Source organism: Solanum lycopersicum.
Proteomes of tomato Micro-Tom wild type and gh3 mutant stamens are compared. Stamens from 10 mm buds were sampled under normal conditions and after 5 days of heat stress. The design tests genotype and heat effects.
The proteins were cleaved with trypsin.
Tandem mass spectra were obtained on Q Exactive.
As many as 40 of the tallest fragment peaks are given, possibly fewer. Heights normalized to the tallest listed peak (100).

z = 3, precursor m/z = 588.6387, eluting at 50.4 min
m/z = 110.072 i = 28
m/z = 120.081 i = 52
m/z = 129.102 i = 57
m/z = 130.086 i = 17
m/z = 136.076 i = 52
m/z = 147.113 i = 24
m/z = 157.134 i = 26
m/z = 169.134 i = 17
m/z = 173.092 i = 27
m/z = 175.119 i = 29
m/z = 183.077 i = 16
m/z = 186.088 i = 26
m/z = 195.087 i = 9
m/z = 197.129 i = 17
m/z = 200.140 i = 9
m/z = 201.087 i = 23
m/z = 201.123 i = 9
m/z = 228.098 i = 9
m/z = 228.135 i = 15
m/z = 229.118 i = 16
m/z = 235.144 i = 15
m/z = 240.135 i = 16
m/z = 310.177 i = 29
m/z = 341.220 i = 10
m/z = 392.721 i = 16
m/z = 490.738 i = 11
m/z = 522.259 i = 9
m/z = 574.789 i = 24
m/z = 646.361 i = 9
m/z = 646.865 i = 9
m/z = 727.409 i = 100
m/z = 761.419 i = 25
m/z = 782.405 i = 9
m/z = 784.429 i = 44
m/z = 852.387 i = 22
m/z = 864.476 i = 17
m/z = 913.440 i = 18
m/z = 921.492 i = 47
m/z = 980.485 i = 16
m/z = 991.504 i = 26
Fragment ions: {"175.119": "y(1)", "727.409": "y(6)", "864.476": "y(7)", "921.492": "y(8)", "646.361": "y(12)++", "201.087": "b(2)", "183.077": "b(2)-H2O", "173.092": "a(2)", "110.072": "immonium H", "646.865": "y(12)++ isotope"}
Suggested sequence: EAANSGSLIGHPVENIR (prob. 90%)
Modified residues: none | Elemental formula: C74H122N24O26 | Error: -1.1 ppm | Intensity explained: 32% | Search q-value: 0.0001 | Source protein: Elongation factor G, mitochondrial (A0A3Q7EKR8) | Location: 617-633